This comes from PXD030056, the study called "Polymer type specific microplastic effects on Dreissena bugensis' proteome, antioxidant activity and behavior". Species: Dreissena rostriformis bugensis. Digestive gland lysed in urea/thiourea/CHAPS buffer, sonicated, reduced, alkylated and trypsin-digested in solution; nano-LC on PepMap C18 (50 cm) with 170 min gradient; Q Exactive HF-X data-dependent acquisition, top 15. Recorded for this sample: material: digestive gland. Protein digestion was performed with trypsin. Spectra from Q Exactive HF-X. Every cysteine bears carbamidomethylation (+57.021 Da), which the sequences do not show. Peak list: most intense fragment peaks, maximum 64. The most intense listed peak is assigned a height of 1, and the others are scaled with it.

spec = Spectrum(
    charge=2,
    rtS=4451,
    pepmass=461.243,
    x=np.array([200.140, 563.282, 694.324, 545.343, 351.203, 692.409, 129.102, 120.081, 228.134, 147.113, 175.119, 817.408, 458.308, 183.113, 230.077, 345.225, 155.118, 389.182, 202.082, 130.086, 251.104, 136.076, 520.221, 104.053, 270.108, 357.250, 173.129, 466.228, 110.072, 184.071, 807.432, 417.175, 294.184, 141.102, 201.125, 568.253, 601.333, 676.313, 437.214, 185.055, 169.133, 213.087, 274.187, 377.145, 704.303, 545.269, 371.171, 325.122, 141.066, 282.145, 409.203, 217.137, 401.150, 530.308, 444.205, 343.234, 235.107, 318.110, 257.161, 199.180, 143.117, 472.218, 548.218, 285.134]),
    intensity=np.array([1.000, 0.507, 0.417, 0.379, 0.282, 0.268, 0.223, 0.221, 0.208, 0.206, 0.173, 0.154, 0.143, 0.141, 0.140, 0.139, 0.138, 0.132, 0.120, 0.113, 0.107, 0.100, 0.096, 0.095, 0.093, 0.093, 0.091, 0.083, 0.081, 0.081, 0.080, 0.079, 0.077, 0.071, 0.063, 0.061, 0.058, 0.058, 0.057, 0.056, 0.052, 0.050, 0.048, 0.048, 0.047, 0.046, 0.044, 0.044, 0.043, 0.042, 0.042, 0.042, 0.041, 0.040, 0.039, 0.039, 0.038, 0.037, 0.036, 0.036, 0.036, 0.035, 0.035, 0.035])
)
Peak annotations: 175.119: y(1) +R | 274.187: y(2) +V | 345.225: y(3) +A | 458.308: y(4) +L | 545.343: y(5) +S | 692.409: y(6) +F | 807.432: y(7) +D | 230.077: b(2) +ND | 377.145: b(3) +F | 257.161: y(2)-NH3 | 202.082: a(2) | 120.081: imm F
Suggested sequence: NDFSLAVR
Estimated confidence: secure, 99%
Monoisotopic mass: 920.4716 Da
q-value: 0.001
Precursor neutral mass: 920.471 Da
Specificity: one end was not made by the enzyme